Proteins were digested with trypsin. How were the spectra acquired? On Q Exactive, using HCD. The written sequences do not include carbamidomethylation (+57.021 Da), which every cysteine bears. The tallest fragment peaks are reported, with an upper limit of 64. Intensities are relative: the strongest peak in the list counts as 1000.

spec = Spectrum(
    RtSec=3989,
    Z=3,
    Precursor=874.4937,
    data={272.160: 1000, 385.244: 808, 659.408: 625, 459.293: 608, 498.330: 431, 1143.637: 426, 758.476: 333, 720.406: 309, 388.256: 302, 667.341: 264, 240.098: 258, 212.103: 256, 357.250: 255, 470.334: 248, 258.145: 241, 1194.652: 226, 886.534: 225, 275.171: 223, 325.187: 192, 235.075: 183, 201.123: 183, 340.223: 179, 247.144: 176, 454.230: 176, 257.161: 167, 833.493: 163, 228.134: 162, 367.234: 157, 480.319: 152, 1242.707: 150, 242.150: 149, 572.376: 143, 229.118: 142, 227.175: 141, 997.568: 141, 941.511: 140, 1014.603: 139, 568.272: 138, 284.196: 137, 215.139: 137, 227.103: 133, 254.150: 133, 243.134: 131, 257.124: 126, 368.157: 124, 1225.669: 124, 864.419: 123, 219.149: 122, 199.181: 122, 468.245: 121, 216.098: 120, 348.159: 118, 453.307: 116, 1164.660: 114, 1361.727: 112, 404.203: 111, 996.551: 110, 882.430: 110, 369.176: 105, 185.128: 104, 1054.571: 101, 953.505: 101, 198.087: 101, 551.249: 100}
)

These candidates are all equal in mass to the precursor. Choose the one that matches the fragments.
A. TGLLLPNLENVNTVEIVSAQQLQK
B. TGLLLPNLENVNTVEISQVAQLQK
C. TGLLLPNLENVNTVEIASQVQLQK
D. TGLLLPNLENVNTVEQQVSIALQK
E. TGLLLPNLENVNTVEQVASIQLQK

D, TGLLLPNLENVNTVEQQVSIALQK.

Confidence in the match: 99%
Marked peaks:
y2 275.171
y3 388.256
y4 459.293
y5 572.376
y6 659.408
y7 758.476
y8 886.534
y9 1014.603
y10 1143.637
y11 1242.707
b3 272.160
b4 385.244
b5 498.330
b11 1164.660
y2-H2O 257.161
y2-NH3 258.145
y9-NH3 997.568
y11-NH3 1225.669
b3-H2O 254.150
b4-H2O 367.234
b5-H2O 480.319
a4 357.250
a5 470.334
IA internal 185.128
NT-H2O internal 198.087
LL-CO internal 199.181
TV internal 201.123
PN internal 212.103
LE-CO internal 215.139
NT internal 216.098
LL internal 227.175
NL internal 228.134
VE internal 229.118
LQ internal 242.150
LE internal 243.134
QQ internal 257.124
GLL internal 284.196
LPN internal 325.187
PNLE internal 454.230
PNLEN internal 568.272
PNLENV internal 667.341